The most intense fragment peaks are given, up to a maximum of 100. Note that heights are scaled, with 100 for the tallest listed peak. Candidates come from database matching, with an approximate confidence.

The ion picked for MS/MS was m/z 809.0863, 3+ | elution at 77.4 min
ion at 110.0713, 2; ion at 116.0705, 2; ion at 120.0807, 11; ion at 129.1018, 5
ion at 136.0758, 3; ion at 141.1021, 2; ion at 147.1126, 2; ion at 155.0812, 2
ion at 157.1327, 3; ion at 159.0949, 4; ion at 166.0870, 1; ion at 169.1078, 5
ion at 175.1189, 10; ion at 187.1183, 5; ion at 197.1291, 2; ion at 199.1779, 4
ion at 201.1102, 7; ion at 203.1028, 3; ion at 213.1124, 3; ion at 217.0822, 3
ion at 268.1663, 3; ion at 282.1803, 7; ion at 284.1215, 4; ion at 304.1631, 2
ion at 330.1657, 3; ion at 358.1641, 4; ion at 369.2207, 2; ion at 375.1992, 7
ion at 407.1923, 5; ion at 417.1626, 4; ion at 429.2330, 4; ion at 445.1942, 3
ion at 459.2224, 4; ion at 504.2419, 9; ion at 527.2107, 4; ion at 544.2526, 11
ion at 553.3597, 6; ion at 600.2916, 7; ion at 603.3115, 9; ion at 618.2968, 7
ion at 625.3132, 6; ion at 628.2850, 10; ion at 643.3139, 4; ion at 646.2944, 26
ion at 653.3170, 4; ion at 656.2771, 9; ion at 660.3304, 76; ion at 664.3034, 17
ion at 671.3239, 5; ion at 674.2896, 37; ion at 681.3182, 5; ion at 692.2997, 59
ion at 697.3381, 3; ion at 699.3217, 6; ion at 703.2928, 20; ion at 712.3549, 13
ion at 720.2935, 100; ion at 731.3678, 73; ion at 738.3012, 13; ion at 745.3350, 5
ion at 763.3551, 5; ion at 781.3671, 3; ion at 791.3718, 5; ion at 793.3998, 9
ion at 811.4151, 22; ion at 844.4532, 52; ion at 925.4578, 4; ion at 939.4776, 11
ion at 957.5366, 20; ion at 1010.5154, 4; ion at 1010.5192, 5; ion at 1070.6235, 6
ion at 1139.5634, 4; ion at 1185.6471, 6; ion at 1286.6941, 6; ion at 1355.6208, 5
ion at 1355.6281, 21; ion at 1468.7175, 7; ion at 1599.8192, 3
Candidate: VSIEDPAVQAETDLLIAGVEAER (prob. 0.99)
Bonds covered: 17 of 22
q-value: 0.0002
Measured neutral mass: 2424.237 Da
Order not shown by the fragments: V1-E4, D5-A7
Assignments: y1 (175.1189) | internal TD (217.0822) | internal PAV (268.1663) | b3-H2O (282.1803) | internal DPA (284.1215) | y2 (304.1631) | internal SIE (330.1657) | y3 (375.1992) | internal AETD (417.1626) | b4 (429.2330) | internal SIED (445.1942) | y4 (504.2419) | y5 (603.3115) | y6 (660.3304) | b7 (712.3549) | y7 (731.3678) | b8 (811.4151) | y8 (844.4532) | b9 (939.4776) | y9 (957.5366) | b10 (1010.5154) | y10 (1070.6235) | b11 (1139.5634) | y11 (1185.6471) | y12 (1286.6941) | b13 (1355.6281) | b14 (1468.7175)

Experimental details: Proteolysis was carried out with trypsin.